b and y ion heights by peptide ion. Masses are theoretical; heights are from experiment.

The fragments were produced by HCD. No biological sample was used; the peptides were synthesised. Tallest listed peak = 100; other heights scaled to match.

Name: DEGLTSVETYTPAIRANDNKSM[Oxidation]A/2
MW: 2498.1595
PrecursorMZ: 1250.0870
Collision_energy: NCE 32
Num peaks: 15
245.077 30 b2
302.098 100 b3
324.122 7 y3
415.182 41 b4
452.217 13 y4
516.230 32 b5
566.260 21 y5
603.262 14 b6
834.904 9 y15(2+)
932.421 7 b9
992.476 8 y18(2+)
1022.468 15 y9
1132.046 12 b21(2+)
1303.642 41 y12
1404.690 16 y13

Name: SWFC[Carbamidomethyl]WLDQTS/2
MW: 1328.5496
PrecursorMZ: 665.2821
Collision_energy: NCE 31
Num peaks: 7
106.050 18 y1
207.098 61 y2
274.119 100 b2
421.187 26 b3
581.218 14 b4
767.297 6 b5
880.381 8 b6

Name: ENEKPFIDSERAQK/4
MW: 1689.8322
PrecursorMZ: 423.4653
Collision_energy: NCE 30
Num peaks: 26
147.113 28 y1
240.133 24 y6(3+)
244.093 3 b2
251.658 2 y4(2+)
275.171 1 y2
316.170 4 y8(3+)
316.180 4 y5(2+)
346.208 2 y3
359.696 37 y6(2+)
365.193 2 y9(3+)
373.179 1 b6(2+)
397.544 18 y10(3+)
417.209 100 y7(2+)
440.242 8 y11(3+)
473.751 39 y8(2+)
502.310 5 y4
521.271 4 y13(3+)
547.285 25 y9(2+)
595.812 58 y10(2+)
631.352 7 y5
659.859 4 y11(2+)
718.384 20 y6
745.352 2 b6
833.411 37 y7
946.495 13 y8
1093.564 6 y9

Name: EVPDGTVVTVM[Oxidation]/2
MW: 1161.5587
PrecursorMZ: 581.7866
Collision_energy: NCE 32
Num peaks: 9
166.053 100 y1
229.118 5 b2
265.122 18 y2
366.169 7 y3
465.238 3 y4
698.336 5 b7
898.452 2 b9
934.455 5 y9
997.520 4 b10

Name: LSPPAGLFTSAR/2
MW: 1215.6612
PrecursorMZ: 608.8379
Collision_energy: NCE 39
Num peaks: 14
175.119 11 y1
201.123 4 b2
246.156 1 y2
333.188 4 y3
434.236 11 y4
460.253 41 y9(2+)
508.780 59 y10(2+)
581.304 30 y5
694.388 7 y6
751.410 51 y7
822.447 59 y8
919.500 100 y9
1016.552 13 y10
1103.584 1 y11

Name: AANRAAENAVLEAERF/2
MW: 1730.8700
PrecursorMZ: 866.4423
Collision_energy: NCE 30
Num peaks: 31
143.081 6 b2
166.086 5 y1
322.187 62 y2
413.226 36 b4
435.215 18 b9(2+)
451.230 7 y3
484.263 8 b5
484.749 6 b10(2+)
522.267 96 y4
541.291 9 b11(2+)
555.300 8 b6
605.812 11 b12(2+)
651.310 22 y5
684.342 55 b7
738.384 10 y13(2+)
764.394 44 y6
783.903 100 b15(2+)
795.405 8 y14(2+)
798.385 15 b8
863.462 21 y7
869.422 22 b9
934.499 21 y8
968.491 38 b10
1048.542 60 y9
1081.575 30 b11
1177.585 18 y10
1210.617 61 b12
1248.622 36 y11
1281.655 10 b13
1319.659 51 y12
1410.697 30 b14

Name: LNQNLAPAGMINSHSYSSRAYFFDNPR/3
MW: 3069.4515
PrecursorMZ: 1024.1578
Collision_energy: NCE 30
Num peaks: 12
175.119 20 y1
228.134 27 b2
272.172 11 y2
356.193 33 b3
386.215 100 y3
470.236 45 b4
583.320 34 b5
654.357 11 b6
943.447 28 b18(2+)
1160.532 8 y20(2+)
1244.577 38 y22(2+)
1359.644 39 y11

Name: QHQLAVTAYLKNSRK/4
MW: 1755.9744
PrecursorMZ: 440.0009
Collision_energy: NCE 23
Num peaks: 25
147.113 4 y1
254.137 5 b4(2+)
266.125 3 b2
289.656 13 b5(2+)
327.194 2 y8(3+)
339.190 2 b6(2+)
360.877 11 y9(3+)
373.238 1 y6(2+)
389.714 2 b7(2+)
393.900 7 y10(3+)
394.183 7 b3
425.233 2 b8(2+)
454.769 14 y7(2+)
455.273 5 y12(3+)
490.288 22 y8(2+)
504.289 4 y4
507.267 17 b4
540.812 100 y9(2+)
543.646 1 y14(3+)
578.305 24 b5
590.346 64 y10(2+)
625.864 13 y11(2+)
632.384 3 y5
677.373 4 b6
682.406 1 y12(2+)

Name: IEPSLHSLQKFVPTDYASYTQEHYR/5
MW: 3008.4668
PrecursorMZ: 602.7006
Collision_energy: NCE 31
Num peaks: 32
175.119 25 y1
238.124 6 y3(2+)
243.134 100 b2
338.182 26 y2
339.184 3 b6(2+)
366.675 3 y5(2+)
417.199 16 y6(2+)
475.241 27 y3
498.730 12 y7(2+)
542.246 31 y8(2+)
544.243 31 y13(3+)
577.765 23 y9(2+)
604.284 36 y4
640.854 3 b11(2+)
659.297 12 y10(2+)
677.362 5 b6
690.388 4 b12(2+)
716.810 15 y11(2+)
732.342 42 y5
767.334 15 y12(2+)
778.378 5 y19(3+)
815.860 89 y13(2+)
833.390 55 y6
846.951 7 b15(2+)
865.394 8 y14(2+)
996.453 24 y7
1002.976 4 y16(2+)
1083.485 42 y8
1154.522 18 y9
1317.586 6 y10
1432.613 4 y11
1630.713 3 y13